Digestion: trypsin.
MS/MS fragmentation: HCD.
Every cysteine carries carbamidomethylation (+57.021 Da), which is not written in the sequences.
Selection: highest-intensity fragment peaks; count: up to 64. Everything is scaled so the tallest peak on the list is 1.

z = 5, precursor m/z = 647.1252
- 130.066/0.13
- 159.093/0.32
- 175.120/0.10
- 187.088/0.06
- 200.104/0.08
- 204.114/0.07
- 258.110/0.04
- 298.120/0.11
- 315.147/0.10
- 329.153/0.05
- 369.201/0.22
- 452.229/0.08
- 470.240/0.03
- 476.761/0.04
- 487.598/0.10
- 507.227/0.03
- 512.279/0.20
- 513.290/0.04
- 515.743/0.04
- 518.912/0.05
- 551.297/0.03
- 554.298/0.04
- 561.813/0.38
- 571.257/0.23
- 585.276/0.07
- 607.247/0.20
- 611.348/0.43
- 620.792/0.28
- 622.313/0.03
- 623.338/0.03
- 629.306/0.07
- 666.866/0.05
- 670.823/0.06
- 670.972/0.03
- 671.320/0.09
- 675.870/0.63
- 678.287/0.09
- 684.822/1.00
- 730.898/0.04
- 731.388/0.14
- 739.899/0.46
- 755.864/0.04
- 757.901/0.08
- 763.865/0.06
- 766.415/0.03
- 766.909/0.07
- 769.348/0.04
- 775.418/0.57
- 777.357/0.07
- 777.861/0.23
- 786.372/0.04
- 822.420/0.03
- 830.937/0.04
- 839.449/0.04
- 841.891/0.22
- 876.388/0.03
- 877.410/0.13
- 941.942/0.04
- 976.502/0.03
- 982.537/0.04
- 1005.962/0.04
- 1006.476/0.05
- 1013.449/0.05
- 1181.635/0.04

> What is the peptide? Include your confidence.
RGDYDAPTHQVQWQAQEVVAQARLDGHR, probability 99%

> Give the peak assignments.
mz,ion
159.093,immonium W
175.120,y1
200.104,internal-QA
258.110,internal-QE
315.147,internal-QW
369.201,y3
476.761,y8 2+
507.227,b9 2+
512.279,y9 2+
518.912,b13 3+
561.813,y10 2+
571.257,b10 2+
585.276,b15 3+
607.247,b5
611.348,y11 2+
620.792,b11 2+
666.866,y12-H2O 2+
670.972,b17 3+
675.870,y12 2+
678.287,b6
684.822,b12 2+
730.898,y13-H2O 2+
731.388,y13-NH3 2+
739.899,y13 2+
766.415,y14-H2O 2+
766.909,y14-NH3 2+
769.348,b13-NH3 2+
775.418,y14 2+
777.861,b13 2+
830.937,y15-NH3 2+
839.449,y15 2+
841.891,b14 2+
876.388,b8
877.410,b15 2+
1005.962,b17 2+
1013.449,b9

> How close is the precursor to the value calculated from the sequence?
m/z calculated: 647.1216. Resulting error: +5.5 ppm.

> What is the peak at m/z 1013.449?
It is b9 at m/z 1013.449: the first 9 residues (RGDYDAPTH), charge 1+.

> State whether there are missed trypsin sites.
Total missed: 2 (after R1 and R23).

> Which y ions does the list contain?
y1, y3, y8, y9, y10, y11, y12, y13, y14 and y15.